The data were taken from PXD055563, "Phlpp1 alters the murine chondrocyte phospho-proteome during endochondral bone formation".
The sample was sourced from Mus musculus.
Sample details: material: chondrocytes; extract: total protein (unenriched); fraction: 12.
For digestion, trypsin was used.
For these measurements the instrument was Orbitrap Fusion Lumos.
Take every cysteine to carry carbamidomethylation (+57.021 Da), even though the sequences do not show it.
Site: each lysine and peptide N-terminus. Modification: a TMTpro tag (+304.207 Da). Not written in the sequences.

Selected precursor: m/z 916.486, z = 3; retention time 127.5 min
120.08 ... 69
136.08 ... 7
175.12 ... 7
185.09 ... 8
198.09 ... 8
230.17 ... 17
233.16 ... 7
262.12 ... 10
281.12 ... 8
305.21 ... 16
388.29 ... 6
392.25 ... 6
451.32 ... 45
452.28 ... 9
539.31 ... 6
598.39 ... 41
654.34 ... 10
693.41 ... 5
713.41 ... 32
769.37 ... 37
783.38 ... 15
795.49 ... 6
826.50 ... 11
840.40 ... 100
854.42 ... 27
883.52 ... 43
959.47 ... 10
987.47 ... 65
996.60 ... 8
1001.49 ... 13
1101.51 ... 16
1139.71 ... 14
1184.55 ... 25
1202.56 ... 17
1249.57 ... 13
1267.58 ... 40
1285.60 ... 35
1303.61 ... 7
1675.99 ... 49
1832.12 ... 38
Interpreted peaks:
451.32  y_1 +K
598.39  y_2 +F
713.41  y_3 +D
826.50  y_4 +I
883.52  y_5 +G
996.60  y_6 +I
452.28  b_1 +F
539.31  b_2 +S
654.34  b_3 +D
769.37  b_4 +D
840.40  b_5 +A
987.47  b_6 +F
1101.51  b_7 +N
1202.56  b_8 +T
1303.61  b_9 +T
1184.55  b_8-18
1285.60  b_9-18
959.47  a_6
262.12  FN internal
120.08  immonium F
305.21  tag ion
Match: FSDDAFNTTFISTIGIDFK
Conf.: 0.98
Modifications: only the fixed ones | Molecular formula: C115[13C]14H193N23[15N]4O38 | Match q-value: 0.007 | Protein: Ras-related protein Rab-10 (Rab10, P61027) | Position in protein: 29-47 | Protein's organism: Mus musculus | Measured neutral mass: 2746.436 Da